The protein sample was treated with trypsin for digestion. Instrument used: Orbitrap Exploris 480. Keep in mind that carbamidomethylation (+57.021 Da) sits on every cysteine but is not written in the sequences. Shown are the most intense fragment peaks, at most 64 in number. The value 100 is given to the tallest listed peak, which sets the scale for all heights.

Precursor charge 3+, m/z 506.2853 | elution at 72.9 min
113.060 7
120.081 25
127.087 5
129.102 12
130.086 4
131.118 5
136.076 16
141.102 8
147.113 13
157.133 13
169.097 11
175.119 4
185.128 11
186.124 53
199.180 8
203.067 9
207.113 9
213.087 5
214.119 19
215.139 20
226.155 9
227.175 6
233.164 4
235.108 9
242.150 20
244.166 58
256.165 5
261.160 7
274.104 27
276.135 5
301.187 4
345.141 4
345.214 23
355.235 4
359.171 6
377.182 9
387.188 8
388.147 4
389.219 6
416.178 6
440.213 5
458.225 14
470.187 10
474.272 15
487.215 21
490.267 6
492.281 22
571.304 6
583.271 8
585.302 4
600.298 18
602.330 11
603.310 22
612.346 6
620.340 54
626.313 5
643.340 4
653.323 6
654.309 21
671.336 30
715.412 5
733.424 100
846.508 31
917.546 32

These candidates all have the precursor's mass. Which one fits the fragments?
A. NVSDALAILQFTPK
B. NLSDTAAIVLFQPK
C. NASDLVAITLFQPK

Candidate A: NVSDALAILQFTPK.

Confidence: almost certain, 99%
Assignments: y6 at 733.424, y2 at 244.166, y5 at 620.340, a2 at 186.124, y8 at 917.546, y7 at 846.508, b7 at 671.336, internal SDA at 274.104, imm F at 120.081, y3 at 345.214, y4 at 492.281, y5-NH3 at 603.310, b7-NH3 at 654.309, b5 at 487.215, internal LQ at 242.150, b2 at 214.119, b6 at 600.298, y4-H2O at 474.272, internal AL-CO at 157.133, y1 at 147.113, y1-H2O at 129.102, internal AL at 185.128, y5-H2O at 602.330, b5-NH3 at 470.187, internal SD at 203.067, internal QFT at 377.182, y2-H2O at 226.155, b6-NH3 at 583.271, internal IL-CO at 199.180, internal SDAL at 387.188, b4 at 416.178, internal IL at 227.175, internal LQFT at 490.267, internal QFT-H2O at 359.171, b7-H2O at 653.323, internal LQF at 389.219, y6-H2O at 715.412, internal ALA at 256.165, internal QF at 276.135, internal ILQ at 355.235, y1-NH3 at 130.086, a7 at 643.340